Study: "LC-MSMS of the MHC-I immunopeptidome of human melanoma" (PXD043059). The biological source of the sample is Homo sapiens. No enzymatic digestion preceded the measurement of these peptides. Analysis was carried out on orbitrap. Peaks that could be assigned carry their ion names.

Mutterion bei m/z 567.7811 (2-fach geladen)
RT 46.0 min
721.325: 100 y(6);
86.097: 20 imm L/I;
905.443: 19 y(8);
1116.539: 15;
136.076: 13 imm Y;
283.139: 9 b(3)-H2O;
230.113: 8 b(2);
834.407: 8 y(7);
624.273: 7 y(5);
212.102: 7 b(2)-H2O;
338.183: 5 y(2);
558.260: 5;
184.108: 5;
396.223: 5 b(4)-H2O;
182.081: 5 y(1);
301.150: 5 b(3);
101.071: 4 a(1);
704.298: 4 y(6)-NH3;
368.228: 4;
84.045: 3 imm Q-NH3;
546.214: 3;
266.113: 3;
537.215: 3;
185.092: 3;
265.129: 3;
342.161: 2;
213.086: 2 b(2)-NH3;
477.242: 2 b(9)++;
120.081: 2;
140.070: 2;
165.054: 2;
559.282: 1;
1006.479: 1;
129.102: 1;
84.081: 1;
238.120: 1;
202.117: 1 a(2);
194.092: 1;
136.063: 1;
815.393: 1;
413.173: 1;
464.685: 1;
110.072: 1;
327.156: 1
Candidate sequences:
#1 QTALPGNDRY [0.99]
Molecular formula: C48H75N15O17
Calculated mass: 1133.5465 Da
Precursor error: +1.0 ppm
Matched intensity: 77%
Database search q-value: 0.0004
Protein: Ubiquitin carboxyl-terminal hydrolase 25 (USP25, Q9UHP3)
Protein positions: 71-80
Protein's organism: Homo sapiens
Measured neutral mass: 1133.548 Da